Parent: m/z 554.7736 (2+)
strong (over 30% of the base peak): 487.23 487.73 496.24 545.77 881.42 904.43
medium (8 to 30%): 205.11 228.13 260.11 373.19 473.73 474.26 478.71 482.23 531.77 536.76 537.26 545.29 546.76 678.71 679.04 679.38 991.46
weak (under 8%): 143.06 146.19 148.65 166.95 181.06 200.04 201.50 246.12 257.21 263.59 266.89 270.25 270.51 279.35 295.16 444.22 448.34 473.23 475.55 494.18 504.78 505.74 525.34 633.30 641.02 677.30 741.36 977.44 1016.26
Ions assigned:
  205.11 y2
  228.13 b2
  487.23 b8-H2O(2+)
  487.73 b8-NH3(2+)
  496.24 y4
  545.77 parent-H2O(2+)
  633.30 y5
  741.36 b6
  881.42 y7
  904.43 b7
  977.44 y8-H2O
  991.46 b8
Sequence: INTFHQYSV
Reliability: 98%
Error: -2.0 ppm; Share of listed intensity explained: 51%; Backbone bonds with an ion: 6 of 8; Taxon: Homo sapiens

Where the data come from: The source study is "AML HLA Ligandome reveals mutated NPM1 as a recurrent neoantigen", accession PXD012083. Sample origin: Homo sapiens. Recorded for this sample: material: peripheral blood mononuclear cells; clinical group: acute myeloid leukemia; extract: HLA-bound peptides (immunoprecipitation). The experiment did not involve protease digestion of the sample. Fragmentation | CID.